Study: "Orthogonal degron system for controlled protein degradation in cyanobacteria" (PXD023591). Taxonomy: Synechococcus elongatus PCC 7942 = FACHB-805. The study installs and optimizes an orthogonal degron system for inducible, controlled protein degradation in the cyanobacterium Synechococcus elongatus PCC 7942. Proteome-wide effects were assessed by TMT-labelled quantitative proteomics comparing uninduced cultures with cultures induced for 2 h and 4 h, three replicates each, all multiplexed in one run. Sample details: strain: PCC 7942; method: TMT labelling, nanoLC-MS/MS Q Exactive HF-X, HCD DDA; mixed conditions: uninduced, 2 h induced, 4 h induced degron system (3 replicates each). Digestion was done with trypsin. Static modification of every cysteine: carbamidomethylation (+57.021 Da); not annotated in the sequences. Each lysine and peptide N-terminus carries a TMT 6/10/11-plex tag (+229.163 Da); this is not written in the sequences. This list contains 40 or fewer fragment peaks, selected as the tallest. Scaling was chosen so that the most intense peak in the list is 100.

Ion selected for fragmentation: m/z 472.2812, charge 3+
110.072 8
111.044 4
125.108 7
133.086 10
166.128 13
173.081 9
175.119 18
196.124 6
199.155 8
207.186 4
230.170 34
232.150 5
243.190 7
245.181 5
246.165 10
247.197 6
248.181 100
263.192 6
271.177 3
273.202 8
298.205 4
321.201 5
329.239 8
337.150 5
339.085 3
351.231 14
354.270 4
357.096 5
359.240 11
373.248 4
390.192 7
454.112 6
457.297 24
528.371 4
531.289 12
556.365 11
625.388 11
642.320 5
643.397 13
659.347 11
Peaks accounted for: y1 175.119, y3 359.240, y5 531.289, y6 659.347, b1 329.239, b2 457.297, b3 556.365, b4 643.397, y2-NH3 271.177, y6-NH3 642.320, b4-H2O 625.388, a3 528.371, whole tag 230.170
Proposed sequence: VQVSIQGDALR (confidence 99%)
Elemental formula: C58[13C]4H108N17[15N]O19 | Bonds covered: 8 of 10 | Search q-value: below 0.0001 | From protein: Nucleotide-binding protein Synpcc7942_0865 (Synpcc7942_0865, Q31PX4) | Location: 122-132 | Stretches of unproven order: G7-D8, A9-L10